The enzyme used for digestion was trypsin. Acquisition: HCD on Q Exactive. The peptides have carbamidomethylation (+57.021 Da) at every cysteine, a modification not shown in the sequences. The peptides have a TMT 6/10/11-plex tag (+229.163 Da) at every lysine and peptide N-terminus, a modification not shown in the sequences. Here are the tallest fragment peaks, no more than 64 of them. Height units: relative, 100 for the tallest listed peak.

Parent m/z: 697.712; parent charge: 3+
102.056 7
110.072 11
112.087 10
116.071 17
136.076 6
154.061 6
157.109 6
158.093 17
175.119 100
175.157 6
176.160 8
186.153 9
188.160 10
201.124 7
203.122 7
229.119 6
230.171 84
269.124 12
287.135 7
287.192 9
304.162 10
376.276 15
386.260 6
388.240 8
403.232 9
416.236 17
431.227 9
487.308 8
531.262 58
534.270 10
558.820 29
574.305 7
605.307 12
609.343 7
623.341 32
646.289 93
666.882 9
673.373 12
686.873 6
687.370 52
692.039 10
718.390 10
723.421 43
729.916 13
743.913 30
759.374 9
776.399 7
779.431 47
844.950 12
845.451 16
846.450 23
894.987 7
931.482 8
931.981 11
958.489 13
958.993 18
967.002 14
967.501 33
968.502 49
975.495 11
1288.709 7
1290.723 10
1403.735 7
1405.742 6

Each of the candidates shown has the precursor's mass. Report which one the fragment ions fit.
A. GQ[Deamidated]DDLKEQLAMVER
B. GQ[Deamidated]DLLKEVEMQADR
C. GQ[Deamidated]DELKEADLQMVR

Answer: A (GQ[Deamidated]DDLKEQLAMVER). The counts of b and y ions that match are 21 for A, 5 for B and 5 for C.

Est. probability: 99%
Fragment annotation: 102.056 [imm E]; 112.087 [imm R-NH3]; 157.109 [y1-H2O]; 158.093 [y1-NH3]; 175.119 [y1]; 201.124 [internal DL-CO]; 229.119 [internal DL]; 230.171 [tag ion]; 287.135 [y2-NH3]; 287.192 [b1]; 304.162 [y2]; 388.240 [a2]; 403.232 [y3]; 416.236 [b2]; 487.308 [internal KE]; 531.262 [b3]; 534.270 [y4]; 558.820 [b6++]; 605.307 [y5]; 623.341 [b7++]; 646.289 [b4]; 666.882 [y9++]; 687.370 [b8++]; 692.039 [parent-NH3+++]; 718.390 [y6]; 723.421 [y10++]; 743.913 [b9++]; 759.374 [b5]; 779.431 [b10++]; 844.950 [b11++]; 845.451 [b11++ 13C]; 846.450 [y7]; 975.495 [y8]